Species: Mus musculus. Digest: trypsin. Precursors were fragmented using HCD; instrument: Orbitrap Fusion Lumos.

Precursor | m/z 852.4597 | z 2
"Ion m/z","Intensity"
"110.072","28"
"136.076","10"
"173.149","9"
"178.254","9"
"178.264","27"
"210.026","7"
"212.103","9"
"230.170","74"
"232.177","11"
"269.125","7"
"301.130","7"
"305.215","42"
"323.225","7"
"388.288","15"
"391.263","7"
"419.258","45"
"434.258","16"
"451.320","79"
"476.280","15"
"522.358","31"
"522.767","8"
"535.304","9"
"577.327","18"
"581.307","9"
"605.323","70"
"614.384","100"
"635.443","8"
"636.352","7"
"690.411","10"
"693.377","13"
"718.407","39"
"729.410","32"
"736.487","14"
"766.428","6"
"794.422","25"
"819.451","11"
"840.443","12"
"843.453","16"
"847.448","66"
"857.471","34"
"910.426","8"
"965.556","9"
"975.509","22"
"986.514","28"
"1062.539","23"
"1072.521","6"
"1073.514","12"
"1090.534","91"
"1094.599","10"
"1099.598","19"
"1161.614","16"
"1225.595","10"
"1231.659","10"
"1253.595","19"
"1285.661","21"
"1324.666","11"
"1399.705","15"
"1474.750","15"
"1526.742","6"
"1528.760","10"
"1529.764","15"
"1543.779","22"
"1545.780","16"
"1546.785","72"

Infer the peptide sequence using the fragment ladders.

The precursor ion (m/z 852.4597, charge 2+) has a neutral mass of 1702.905 Da.

y series, read from the C-terminus, beginning at water plus a proton (19.018):
y1 451.320: +432.302 = K(+304.21)
y2 614.384: +163.064 = Y
y3 729.410: +115.026 = D
y4 857.471: +128.061 = Q
y5 986.514: +129.043 = E
y6 1099.598: +113.084 = L/I
y(n) 1285.661: +186.063 = possibly W, or A + D, or E + G (order not shown)
Remainder from the last y ion to MH+: 418.25 = N with the terminal +304.21

b ladder as read from the N-terminus, with a proton (1.007) as the base:
b1 419.258: +418.251 = N with the terminal +304.21
b2 476.280: +57.022 = G
b3 605.323: +129.043 = E
b4 718.407: +113.084 = L/I
b5 847.448: +129.041 = E
b6 975.509: +128.061 = Q
b7 1090.534: +115.025 = D
b8 1253.595: +163.061 = Y
The whole peptide (MH+ - H2O) lies 432.31 above the last b ion, matching K(+304.21)

The matching sequence is [TMTpro]-NGELEQDYK[TMTpro], which has a calculated mass of 1702.902 Da. The steps do not tell L from I, so the letters chosen there are not shown by the ladders.

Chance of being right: 0.99
Peak annotations: immonium Y 136.076 | intact tag 305.215 | a1 391.263 | b1 419.258 | y1 451.320 | b2 476.280 | a3 577.327 | b3 605.323 | y2 614.384 | a4 690.411 | b4 718.407 | y3 729.410 | a5 819.451 | y4-NH3 840.443 | p-H2O++ 843.453 | b5 847.448 | y4 857.471 | b6 975.509 | y5 986.514 | a7 1062.539 | b7-H2O 1072.521 | b7-NH3 1073.514 | b7 1090.534 | y6 1099.598 | b8 1253.595 | y8 1285.661